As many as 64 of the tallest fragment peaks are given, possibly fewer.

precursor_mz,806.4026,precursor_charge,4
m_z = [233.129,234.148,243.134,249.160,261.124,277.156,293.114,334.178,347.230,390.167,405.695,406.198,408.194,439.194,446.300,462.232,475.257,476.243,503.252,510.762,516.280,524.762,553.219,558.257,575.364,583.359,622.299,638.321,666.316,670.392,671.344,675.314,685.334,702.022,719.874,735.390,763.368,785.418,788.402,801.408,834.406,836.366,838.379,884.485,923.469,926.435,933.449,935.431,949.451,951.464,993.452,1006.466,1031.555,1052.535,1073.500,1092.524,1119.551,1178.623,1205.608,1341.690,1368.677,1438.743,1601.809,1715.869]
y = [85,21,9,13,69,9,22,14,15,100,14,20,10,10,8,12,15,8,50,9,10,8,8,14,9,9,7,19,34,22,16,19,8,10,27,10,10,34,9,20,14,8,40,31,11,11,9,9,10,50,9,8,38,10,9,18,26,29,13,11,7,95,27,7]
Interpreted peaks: 390.167 [PYE internal], 1438.743 [y12+], 233.129 [PY-CO internal], 261.124 [PY internal], 503.252 [PYEI internal], 951.464 [b8+], 838.379 [b7+], 1031.555 [y9+], 666.316 [PYEIY internal], 785.418 [y7+], 884.485 [y8+], 1178.623 [y10+], 719.874 [y12++], 1601.809 [y13+], 1119.551 [b10+], 670.392 [y6+], 293.114 [YE internal], 234.148 [y2+], 406.198 [YEI internal], 801.408 [y13++], 675.314 [b6+], 671.344 [y11++], 347.230 [y3+], 334.178 [GLY internal], 558.257 [PAPYE internal], 249.160 [LY-CO internal], 926.435 [b23+++], 1341.690 [y11+], 923.469 [a8+], 408.194 [PYF internal], 1052.535 [y17++], 439.194 [VDSH internal], 516.280 [y9++], 702.022 [y17+++], 763.368 [PYEIYP internal], 243.134 [EI internal], 583.359 [y5+], 277.156 [LY internal], 933.449 [b8-H2O+], 524.762 [b9++], 446.300 [y4+]
Peptide call: TDC(+57.02)KGLYLPAPYEIYPYFFVDSHVISK 99%
PTMs: carbamidomethylation on C3
Formula: C154H220N32O42S
Calculated monoisotopic mass: 3221.5784 Da
Mass error: +0.9 ppm
Intensity explained: 82%
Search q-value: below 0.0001
Order not shown by the fragments: T1-L6, P11-I14, S26-K27

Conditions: The sample was prepared from Bombyx mori. Experimental condition: material: whole animal; time: pupa, day 3 post-pupation; stage: pupa. Enzyme used for proteolysis: trypsin. MS instrument: Orbitrap Exploris 480 | fragmentation: HCD.